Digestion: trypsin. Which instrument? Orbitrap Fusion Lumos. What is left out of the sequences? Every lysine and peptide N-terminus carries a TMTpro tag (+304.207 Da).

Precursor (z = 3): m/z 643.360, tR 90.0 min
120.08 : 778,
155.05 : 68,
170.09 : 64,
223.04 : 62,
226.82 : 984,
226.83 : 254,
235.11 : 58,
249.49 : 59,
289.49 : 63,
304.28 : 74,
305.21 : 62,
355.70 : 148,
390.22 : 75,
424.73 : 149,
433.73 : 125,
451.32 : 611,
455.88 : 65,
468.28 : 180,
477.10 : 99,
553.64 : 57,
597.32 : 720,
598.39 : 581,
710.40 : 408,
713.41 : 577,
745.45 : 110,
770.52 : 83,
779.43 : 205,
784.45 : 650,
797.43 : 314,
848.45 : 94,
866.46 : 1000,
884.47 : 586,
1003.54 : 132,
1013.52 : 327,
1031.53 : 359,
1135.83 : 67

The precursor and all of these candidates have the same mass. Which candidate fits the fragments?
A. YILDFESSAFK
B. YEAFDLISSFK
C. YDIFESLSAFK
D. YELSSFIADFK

The answer is D.

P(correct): 0.99
Fragment assignments: 120.08 [Imm-F], 235.11 [int(SF)], 305.21 [intact tag], 451.32 [y1], 468.28 [b1], 597.32 [b2], 598.39 [y2], 710.40 [b3], 713.41 [y3], 779.43 [b4-H2O], 784.45 [y4], 797.43 [b4], 866.46 [b5-H2O], 884.47 [b5], 1003.54 [a6], 1013.52 [b6-H2O], 1031.53 [b6]